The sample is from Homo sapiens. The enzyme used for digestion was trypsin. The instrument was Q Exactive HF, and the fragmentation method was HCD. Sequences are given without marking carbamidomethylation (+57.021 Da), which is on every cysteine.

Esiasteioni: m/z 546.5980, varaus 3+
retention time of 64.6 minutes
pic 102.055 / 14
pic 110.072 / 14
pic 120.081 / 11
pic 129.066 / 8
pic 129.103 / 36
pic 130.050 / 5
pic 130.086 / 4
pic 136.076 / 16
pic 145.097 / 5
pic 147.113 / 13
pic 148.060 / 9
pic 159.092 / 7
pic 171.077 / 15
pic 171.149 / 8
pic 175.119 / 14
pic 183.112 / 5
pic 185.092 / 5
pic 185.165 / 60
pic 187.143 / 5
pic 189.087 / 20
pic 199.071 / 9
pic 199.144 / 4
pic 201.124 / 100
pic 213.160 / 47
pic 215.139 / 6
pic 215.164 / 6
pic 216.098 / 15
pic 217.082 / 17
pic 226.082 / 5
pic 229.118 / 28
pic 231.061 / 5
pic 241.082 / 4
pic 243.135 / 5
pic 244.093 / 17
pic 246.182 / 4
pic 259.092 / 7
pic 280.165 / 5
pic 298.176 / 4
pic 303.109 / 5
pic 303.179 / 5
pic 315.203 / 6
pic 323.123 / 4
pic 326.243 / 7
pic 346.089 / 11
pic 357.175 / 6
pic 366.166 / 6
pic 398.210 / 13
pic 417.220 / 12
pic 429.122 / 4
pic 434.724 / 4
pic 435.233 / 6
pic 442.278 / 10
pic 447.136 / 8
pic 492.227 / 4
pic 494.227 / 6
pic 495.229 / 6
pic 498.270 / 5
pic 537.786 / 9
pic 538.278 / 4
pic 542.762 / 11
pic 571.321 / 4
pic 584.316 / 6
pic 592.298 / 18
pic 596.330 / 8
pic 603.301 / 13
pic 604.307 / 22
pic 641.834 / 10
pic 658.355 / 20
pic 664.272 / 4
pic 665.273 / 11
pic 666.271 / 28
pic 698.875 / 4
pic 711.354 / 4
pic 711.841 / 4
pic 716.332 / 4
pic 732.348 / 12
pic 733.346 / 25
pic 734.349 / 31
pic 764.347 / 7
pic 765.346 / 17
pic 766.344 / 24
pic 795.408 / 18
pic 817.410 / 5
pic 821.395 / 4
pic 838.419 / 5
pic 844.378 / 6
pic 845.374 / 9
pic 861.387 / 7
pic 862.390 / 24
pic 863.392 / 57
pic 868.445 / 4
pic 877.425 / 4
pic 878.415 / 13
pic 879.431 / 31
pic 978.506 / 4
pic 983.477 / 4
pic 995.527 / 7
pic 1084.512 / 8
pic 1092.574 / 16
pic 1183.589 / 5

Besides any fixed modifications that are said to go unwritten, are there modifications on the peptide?
No, none to report.

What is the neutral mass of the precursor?
That works out to 1636.772 Da: (m/z − 1.00728) × 3.

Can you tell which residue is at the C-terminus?
The residue is arginine (R).

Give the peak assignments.
102.06 -> imm(E), 110.07 -> imm(H), 175.12 -> y1, 189.09 -> a2, 199.07 -> b2-H2O, 217.08 -> b2, 398.21 -> y7(2+), 429.12 -> b4-H2O, 442.28 -> y4, 447.14 -> b4, 498.27 -> y9(2+), 537.79 -> y10-H2O(2+), 538.28 -> y10-NH3(2+), 571.32 -> y5, 596.33 -> y11(2+), 658.36 -> y6, 711.35 -> y13(2+), 732.35 -> b14(2+), 795.41 -> y7, 978.51 -> y9-NH3, 995.53 -> y9, 1092.57 -> y10

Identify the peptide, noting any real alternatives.
TDDDVPSLHSEPVAR, almost certain, 99%
Probable co-eluting peptide: NEIVVTDFHNHSVK, 3+, precursor 546.95. Ions: 147.11 -> y1, 244.09 -> b2, 246.18 -> y2, 357.18 -> b3, 584.32 -> y5, 868.45 -> y7, 983.48 -> y8, 1084.51 -> y9, 1183.59 -> y10